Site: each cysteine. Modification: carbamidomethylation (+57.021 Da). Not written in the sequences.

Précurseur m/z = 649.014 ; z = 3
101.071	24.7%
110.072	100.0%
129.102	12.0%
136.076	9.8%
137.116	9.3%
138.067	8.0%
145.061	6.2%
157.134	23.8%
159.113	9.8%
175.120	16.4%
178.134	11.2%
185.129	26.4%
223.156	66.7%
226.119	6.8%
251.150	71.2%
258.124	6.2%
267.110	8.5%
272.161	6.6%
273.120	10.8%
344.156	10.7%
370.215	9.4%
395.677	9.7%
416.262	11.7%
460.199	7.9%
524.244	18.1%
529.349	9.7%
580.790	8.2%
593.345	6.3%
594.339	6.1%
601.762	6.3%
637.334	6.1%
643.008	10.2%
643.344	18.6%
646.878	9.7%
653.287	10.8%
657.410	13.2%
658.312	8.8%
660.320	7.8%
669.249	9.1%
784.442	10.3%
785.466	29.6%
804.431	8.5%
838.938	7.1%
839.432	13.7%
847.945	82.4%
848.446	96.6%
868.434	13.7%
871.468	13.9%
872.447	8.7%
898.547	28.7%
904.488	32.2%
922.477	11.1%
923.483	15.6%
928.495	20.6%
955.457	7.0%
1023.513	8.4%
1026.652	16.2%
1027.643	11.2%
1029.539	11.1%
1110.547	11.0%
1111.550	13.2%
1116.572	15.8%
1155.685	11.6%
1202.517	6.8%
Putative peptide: HLSGEEHEKLQQLLQR
P(correct): 0.99
Next best: none close
Mods: none
Backbone bonds with an ion: 13 of 15
Precursor neutral mass: 1944.020 Da
Assigned peaks: 101.071 Imm-Q, 110.072 Imm-H, 175.120 y1, 223.156 a2, 251.150 b2, 267.110 internal-EH, 395.677 b7++, 416.262 y3, 460.199 b8++, 524.244 b5, 529.349 y4, 580.790 b10++, 643.008 precursor-H2O+++, 643.344 precursor-NH3+++, 646.878 y10++, 653.287 b6, 657.410 y5, 785.466 y6, 804.431 y13++, 838.938 y14-H2O++, 839.432 y14-NH3++, 847.945 y14++, 848.446 y14++ M+1, 898.547 y7, 904.488 y15++, 1026.652 y8, 1155.685 y9
Likely co-fragmented peptide: GSQAWVLSCSPSSQGQHK (3+), giving 145.061 b2, 273.120 b3, 344.156 b4, 868.434 y8, 955.457 y9, 1202.517 y11

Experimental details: The sample originates from Homo sapiens. Conditions of this sample: extract: whole proteome; method: triplex SILAC (light/medium/heavy), basic reversed-phase fractionation, Q Exactive; silac mix: light DMSO, medium lenalidomide 1 uM, heavy lenalidomide 10 uM; fraction: 07. Proteins were proteolysed with trypsin. Fragmented using HCD.